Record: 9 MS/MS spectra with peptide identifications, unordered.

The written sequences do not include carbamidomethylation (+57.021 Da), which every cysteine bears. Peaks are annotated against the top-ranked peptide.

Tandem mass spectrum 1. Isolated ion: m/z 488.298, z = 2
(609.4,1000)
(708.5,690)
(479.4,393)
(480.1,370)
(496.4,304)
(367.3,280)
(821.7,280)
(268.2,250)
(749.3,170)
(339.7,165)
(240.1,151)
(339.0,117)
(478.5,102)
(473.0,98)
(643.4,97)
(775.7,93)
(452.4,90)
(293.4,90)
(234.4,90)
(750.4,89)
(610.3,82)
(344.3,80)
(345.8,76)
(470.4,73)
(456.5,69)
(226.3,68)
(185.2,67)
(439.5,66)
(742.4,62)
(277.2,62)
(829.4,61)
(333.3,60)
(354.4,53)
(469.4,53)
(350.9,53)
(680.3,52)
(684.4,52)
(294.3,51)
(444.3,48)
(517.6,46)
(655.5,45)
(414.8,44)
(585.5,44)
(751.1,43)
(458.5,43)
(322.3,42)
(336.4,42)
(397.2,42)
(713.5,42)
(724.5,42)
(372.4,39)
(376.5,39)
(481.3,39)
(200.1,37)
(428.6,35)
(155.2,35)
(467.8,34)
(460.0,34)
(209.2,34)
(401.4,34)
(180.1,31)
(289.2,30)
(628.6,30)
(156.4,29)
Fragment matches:
| m/z | ion |
|---|---|
| 155.2 | b2 |
| 234.4 | y2 |
| 268.2 | b3 |
| 333.3 | y3 |
| 367.3 | b4 |
| 452.4 | a5 |
| 479.4 | p-H2O^2 |
| 496.4 | y4 |
| 609.4 | y5 |
| 610.3 | y5 M+1 |
| 643.4 | b6 |
| 708.5 | y6 |
| 724.5 | b7-H2O |
| 821.7 | y7 |
Top candidate: GPLVLYVSK
Reliability: 99%
Modified residues: none
Matched intensity: 52%
Bonds covered: 6 of 8
Protein: Elongation factor 2 (M408DRAFT_287942, A0A0C3BEQ3)
Protein positions: 376-384
Residues the ladder does not order: G1-P2, S8-K9

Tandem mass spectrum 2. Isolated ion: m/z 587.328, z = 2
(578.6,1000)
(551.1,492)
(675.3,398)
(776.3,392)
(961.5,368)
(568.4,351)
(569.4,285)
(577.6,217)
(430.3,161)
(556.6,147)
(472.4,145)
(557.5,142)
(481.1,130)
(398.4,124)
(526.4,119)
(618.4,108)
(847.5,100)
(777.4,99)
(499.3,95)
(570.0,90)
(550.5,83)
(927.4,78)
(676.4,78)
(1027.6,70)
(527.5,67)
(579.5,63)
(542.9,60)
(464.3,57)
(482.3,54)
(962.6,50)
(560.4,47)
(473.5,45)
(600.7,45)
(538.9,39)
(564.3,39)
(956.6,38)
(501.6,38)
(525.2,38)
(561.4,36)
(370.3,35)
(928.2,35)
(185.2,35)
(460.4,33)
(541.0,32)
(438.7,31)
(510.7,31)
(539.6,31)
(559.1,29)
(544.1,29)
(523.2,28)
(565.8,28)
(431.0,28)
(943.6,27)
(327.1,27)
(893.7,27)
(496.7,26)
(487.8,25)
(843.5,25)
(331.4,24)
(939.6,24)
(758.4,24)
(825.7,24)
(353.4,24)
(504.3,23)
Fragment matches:
| m/z | ion |
|---|---|
| 185.2 | a2 |
| 331.4 | y3 |
| 370.3 | a4 |
| 398.4 | b4 |
| 460.4 | y4 |
| 472.4 | y10-H2O^2 |
| 499.3 | b5 |
| 561.4 | y5 |
| 578.6 | p-H2O^2 |
| 618.4 | y6 |
| 675.3 | y7 |
| 676.4 | y7 M+1 |
| 758.4 | y8-H2O |
| 776.3 | y8 |
| 777.4 | y8 M+1 |
| 843.5 | b9 |
| 847.5 | y9 |
| 939.6 | b10-NH3 |
| 943.6 | y10-H2O |
| 956.6 | b10 |
| 961.5 | y10 |
| 962.6 | y10 M+1 |
| 1027.6 | b11 |
Top candidate: VLNATGGTEIAK
Reliability: 99%
Modified residues: none
Matched intensity: 50%
Bonds covered: 10 of 11
Protein: Mitochondrial phosphate carrier protein (M408DRAFT_15368, A0A0C3B2H1)
Protein positions: 317-328
Residues the ladder does not order: V1-L2

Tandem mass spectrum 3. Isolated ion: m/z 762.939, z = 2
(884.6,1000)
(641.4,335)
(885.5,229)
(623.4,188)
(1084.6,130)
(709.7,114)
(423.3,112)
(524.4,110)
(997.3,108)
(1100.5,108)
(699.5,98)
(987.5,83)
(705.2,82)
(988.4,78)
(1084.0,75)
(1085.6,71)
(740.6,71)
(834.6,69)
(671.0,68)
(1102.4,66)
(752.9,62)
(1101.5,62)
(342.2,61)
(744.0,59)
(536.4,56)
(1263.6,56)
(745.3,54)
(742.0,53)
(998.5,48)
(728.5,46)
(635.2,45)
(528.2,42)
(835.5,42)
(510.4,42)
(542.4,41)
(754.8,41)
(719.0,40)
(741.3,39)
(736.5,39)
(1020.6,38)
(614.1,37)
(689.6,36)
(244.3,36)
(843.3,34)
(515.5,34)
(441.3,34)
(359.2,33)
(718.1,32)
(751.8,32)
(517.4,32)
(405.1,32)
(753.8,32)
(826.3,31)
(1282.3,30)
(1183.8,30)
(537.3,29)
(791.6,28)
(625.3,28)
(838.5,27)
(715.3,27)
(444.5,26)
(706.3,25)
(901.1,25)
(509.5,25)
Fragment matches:
| m/z | ion |
|---|---|
| 244.3 | y2 |
| 342.2 | b3 |
| 423.3 | b4-H2O |
| 441.3 | b4 |
| 510.4 | b5-H2O |
| 515.5 | y5 |
| 623.4 | b6-H2O |
| 641.4 | b6 |
| 884.6 | y9 |
| 885.5 | y9 M+1 |
| 1084.6 | y11 |
| 1085.6 | y11 M+1 |
| 1183.8 | y12 |
| 1263.6 | b13-H2O |
Top candidate: IEVVSLPSNAASLPK
Reliability: 99%
Modified residues: none
Matched intensity: 48%
Bonds covered: 5 of 14
Protein: peptidylprolyl isomerase (M408DRAFT_333650, A0A0C3APF6)
Protein positions: 83-97
Residues the ladder does not order: I1-V3, S5-L6, P7-A10, A11-L13, P14-K15

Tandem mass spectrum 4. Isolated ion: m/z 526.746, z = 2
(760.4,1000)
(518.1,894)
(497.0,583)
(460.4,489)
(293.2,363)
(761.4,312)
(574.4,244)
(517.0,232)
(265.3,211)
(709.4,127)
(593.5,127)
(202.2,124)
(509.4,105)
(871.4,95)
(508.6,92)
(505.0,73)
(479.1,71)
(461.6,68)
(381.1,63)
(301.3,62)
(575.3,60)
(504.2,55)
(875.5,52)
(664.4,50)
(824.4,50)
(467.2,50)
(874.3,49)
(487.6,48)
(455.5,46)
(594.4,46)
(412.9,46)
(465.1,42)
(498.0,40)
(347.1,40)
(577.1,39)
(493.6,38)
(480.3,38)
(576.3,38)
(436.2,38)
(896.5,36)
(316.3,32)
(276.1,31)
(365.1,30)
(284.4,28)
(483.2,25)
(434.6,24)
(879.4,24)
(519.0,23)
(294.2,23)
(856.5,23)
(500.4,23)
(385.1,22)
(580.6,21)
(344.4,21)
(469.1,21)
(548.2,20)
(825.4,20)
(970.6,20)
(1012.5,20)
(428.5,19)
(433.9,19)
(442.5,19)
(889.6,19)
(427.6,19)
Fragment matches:
| m/z | ion |
|---|---|
| 265.3 | a2 |
| 293.2 | b2 |
| 460.4 | y4 |
| 461.6 | y4 M+1 |
| 518.1 | p-H2O^2 |
| 574.4 | y5 |
| 593.5 | b4 |
| 594.4 | b4 M+1 |
| 760.4 | y6 |
| 761.4 | y6 M+1 |
| 871.4 | y7-H2O |
Top candidate: YEWNPSTR
Reliability: 99%
Modified residues: none
Matched intensity: 57%
Bonds covered: 3 of 7
Protein: Pyrroloquinoline quinone-dependent pyranose dehydrogenase beta-propeller domain-containing protein (M408DRAFT_60598, A0A0C2X8Z9)
Protein positions: 113-120
Residues the ladder does not order: Y1-E2, P5-R8

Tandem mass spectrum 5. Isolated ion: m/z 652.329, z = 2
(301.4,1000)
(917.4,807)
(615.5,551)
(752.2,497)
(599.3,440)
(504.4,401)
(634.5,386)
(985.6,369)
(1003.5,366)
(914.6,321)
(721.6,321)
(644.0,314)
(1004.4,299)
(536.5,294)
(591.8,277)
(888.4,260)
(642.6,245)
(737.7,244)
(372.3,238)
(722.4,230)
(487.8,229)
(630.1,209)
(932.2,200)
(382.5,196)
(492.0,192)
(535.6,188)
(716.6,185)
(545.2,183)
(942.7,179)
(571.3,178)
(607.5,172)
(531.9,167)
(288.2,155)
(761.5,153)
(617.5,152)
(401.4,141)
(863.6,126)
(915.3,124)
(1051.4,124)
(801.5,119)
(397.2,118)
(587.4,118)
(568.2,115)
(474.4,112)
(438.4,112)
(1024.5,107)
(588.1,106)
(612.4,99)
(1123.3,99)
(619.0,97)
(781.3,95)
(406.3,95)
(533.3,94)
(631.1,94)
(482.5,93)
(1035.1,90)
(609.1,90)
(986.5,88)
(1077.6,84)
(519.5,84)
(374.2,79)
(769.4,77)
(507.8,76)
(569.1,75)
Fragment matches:
| m/z | ion |
|---|---|
| 301.4 | y3 |
| 372.3 | y4 |
| 609.1 | y11^2 |
| 721.6 | y6 |
| 769.4 | b7 |
| 917.4 | y8 |
| 985.6 | b9-H2O |
| 1003.5 | b9 |
| 1004.4 | b9 M+1 |
Top candidate: SGQNPVWYAPGK
Reliability: 99%
Modified residues: none
Matched intensity: 26%
Bonds covered: 6 of 11
Protein: Glutamate dehydrogenase (M408DRAFT_17472, A0A0C2X6B6)
Protein positions: 359-370
Residues the ladder does not order: G2-N4, P5-V6, P10-K12

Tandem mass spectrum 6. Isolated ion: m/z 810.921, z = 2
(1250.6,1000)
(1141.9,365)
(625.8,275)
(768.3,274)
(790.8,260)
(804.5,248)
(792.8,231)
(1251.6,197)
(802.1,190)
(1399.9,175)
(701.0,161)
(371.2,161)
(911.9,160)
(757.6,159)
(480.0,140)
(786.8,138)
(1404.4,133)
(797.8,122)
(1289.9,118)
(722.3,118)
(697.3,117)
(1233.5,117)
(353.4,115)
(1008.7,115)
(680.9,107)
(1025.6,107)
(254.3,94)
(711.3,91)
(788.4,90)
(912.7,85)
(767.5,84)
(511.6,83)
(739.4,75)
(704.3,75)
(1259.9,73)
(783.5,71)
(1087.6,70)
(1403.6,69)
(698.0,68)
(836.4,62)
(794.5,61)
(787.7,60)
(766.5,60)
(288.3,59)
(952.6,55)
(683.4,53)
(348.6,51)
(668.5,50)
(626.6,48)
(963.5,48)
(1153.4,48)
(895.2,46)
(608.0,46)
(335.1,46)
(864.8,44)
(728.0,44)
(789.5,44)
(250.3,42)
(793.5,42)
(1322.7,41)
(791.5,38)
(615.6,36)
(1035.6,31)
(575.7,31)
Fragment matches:
| m/z | ion |
|---|---|
| 254.3 | b3-H2O |
| 371.2 | b4 |
| 480.0 | y4 |
| 625.8 | y11^2 |
| 722.3 | y6-NH3 |
| 739.4 | y6 |
| 783.5 | a8 |
| 802.1 | p-H2O^2 |
| 1141.9 | b11 |
| 1153.4 | y10 |
| 1233.5 | y11-NH3 |
| 1250.6 | y11 |
| 1251.6 | y11 M+1 |
| 1403.6 | b13 |
Top candidate: AVTVPELTAQMFDAK
Reliability: 90%
Modified residues: none
Matched intensity: 39%
Bonds covered: 5 of 14
Protein: RING-type domain-containing protein (M408DRAFT_7141, A0A0C3BGR3)
Protein positions: 708-722
Residues the ladder does not order: A1-V4, E6-A9, Q10-M11, F12-D13, A14-K15

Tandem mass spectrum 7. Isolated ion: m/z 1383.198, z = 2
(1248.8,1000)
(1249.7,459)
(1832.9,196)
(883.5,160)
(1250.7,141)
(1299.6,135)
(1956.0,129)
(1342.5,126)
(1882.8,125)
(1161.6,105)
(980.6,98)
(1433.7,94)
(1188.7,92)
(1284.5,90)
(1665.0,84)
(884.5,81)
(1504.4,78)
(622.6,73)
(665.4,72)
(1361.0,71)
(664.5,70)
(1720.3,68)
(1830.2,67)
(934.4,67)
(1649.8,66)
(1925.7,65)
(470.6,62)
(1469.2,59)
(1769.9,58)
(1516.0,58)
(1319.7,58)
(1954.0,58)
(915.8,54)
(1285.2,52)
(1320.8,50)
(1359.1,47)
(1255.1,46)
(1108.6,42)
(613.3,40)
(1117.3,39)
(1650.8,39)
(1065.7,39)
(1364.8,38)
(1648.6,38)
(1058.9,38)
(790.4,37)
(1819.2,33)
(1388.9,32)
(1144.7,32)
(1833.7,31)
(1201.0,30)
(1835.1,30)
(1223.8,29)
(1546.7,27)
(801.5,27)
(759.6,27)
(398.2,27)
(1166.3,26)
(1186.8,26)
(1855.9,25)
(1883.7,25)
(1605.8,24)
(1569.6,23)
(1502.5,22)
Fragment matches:
| m/z | ion |
|---|---|
| 790.4 | a9 |
| 883.5 | y9 |
| 884.5 | y9 M+1 |
| 980.6 | y10-H2O |
| 1161.6 | y11 |
| 1248.8 | y25^2 |
| 1284.5 | y26^2 |
| 1319.7 | y13 |
| 1320.8 | y13 M+1 |
| 1832.9 | y18 |
| 1882.8 | b19 |
| 1883.7 | b19 M+1 |
| 1954.0 | b20 |
Top candidate: TPAPPSVPADLASELSAYDAAEPSLAPK
Reliability: 90%
Modified residues: none
Matched intensity: 40%
Bonds covered: 7 of 27
Protein: ATP synthase subunit H, mitochondrial (M408DRAFT_328935, A0A0C3BCU8)
Protein positions: 63-90
Residues the ladder does not order: T1-P2, P4-D10, L11-L15, S16-A17, Y18-D19, A21-K28

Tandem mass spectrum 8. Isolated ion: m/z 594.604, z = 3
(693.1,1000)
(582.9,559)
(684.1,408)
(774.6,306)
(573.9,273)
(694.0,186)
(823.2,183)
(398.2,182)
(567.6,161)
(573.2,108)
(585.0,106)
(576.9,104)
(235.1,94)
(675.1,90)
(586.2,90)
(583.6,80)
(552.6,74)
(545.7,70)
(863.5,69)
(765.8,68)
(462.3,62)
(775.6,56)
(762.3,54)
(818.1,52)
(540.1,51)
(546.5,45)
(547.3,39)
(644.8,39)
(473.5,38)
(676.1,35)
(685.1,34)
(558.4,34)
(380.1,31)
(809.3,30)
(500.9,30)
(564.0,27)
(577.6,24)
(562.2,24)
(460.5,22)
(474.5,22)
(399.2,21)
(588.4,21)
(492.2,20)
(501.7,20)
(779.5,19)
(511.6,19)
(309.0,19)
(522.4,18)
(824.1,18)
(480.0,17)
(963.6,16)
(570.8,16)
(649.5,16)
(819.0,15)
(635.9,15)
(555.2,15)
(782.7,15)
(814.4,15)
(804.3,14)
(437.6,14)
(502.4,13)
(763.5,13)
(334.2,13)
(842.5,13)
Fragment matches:
| m/z | ion |
|---|---|
| 235.1 | b2 |
| 380.1 | b3-H2O |
| 398.2 | b3 |
| 399.2 | b3 M+1 |
| 500.9 | y9^2 |
| 585.0 | y10-H2O^2 |
| 588.4 | y5 |
| 684.1 | y12-H2O^2 |
| 693.1 | y12^2 |
| 774.6 | y13^2 |
| 818.1 | y14^2 |
| 863.5 | y8 |
Top candidate: M[+15.9949]SYPTWHTSSDNIAR
Reliability: 99%
Modified residues: oxidation on M1
Matched intensity: 43%
Bonds covered: 6 of 14
Protein: Glycoside hydrolase family 5 protein (M408DRAFT_327240, A0A0C2XSA6)
Protein positions: 182-196
Residues the ladder does not order: P4-W6, T8-S10, D11-R15

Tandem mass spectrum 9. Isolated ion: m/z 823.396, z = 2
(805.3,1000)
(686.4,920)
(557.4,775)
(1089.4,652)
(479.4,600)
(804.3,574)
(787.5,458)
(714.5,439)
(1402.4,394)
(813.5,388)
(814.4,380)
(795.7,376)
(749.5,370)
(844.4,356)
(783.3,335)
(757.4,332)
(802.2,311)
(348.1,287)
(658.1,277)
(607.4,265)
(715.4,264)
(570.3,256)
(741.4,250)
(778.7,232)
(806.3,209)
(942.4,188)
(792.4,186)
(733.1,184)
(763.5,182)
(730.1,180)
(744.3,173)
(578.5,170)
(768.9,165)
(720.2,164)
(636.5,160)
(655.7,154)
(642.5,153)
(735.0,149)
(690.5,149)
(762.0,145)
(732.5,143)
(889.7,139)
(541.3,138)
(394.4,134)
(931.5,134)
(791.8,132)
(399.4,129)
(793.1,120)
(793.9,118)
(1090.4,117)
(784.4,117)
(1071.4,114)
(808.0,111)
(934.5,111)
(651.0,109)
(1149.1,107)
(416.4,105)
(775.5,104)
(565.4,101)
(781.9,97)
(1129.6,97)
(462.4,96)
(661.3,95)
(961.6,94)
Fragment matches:
| m/z | ion |
|---|---|
| 557.4 | y5 |
| 565.4 | y11^2 |
| 686.4 | y6 |
| 757.4 | y7 |
| 802.2 | b9 |
| 844.4 | y8 |
| 931.5 | y9 |
| 942.4 | b11-H2O |
| 1089.4 | b12 |
| 1090.4 | b12 M+1 |
| 1129.6 | y11 |
Top candidate: GAESTAVVSSAEPDTPK
Reliability: 99%
Modified residues: none
Matched intensity: 25%
Bonds covered: 6 of 16
Protein: Adenosine kinase (M408DRAFT_27283, A0A0C2X489)
Protein positions: 263-279
Residues the ladder does not order: G1-A6, P13-K17

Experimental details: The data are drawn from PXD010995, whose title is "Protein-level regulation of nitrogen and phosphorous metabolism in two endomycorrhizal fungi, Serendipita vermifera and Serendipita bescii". Organism(s): Serendipita vermifera MAFF 305830. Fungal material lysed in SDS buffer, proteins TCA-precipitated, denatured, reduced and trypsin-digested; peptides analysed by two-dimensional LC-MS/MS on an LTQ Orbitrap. Protein digestion was performed with trypsin. Fragments were measured at unit resolution, so match them within 0.5 m/z.